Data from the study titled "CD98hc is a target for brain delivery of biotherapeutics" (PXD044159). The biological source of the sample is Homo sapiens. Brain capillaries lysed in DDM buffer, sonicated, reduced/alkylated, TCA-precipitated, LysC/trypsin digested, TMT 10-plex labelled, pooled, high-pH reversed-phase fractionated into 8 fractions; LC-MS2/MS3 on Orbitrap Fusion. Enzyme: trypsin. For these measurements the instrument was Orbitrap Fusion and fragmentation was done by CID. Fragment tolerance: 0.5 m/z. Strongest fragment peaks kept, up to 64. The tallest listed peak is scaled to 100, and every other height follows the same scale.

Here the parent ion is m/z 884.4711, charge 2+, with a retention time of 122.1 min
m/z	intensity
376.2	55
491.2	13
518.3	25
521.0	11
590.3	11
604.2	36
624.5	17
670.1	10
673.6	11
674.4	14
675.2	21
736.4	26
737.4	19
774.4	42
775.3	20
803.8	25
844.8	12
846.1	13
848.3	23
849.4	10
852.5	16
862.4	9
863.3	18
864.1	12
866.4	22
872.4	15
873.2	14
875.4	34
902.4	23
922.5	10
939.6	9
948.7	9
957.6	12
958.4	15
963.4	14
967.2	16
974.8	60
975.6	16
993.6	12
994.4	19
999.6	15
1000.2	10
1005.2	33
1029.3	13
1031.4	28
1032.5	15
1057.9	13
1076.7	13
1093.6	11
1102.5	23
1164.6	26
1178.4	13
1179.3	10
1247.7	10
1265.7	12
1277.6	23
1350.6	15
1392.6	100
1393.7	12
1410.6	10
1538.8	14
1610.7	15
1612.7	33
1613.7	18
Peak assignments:
376.2  y1
491.2  y2
590.3  y3
737.4  y4
866.4  y5
994.4  y6
1093.6  y7
1164.6  y8
1350.6  y10
604.2  b4
675.2  b5
774.4  b6
902.4  b7
1031.4  b8
1178.4  b9
1277.6  b10
1392.6  b11
875.4  parent-H2O^2
775.3  b6+i
1032.5  b8+i
1179.3  b9+i
1393.7  b11+i
First choice: (tmt)-GMGEAVQEFVDK(tmt) (99%)
Mods: a TMT 6/10/11-plex tag on the N-terminus and a TMT 6/10/11-plex tag on K12
Chemical formula: C72[13C]8H128N16[15N]2O24S
Theoretical neutral mass: 1766.9279 Da
Precursor error: -0.1 ppm
Explained intensity: 45%
Bond coverage: 9 of 11
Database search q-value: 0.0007
From protein: Double-strand break repair protein MRE11 (MRE11, P49959)
Precursor neutral mass: 1766.928 Da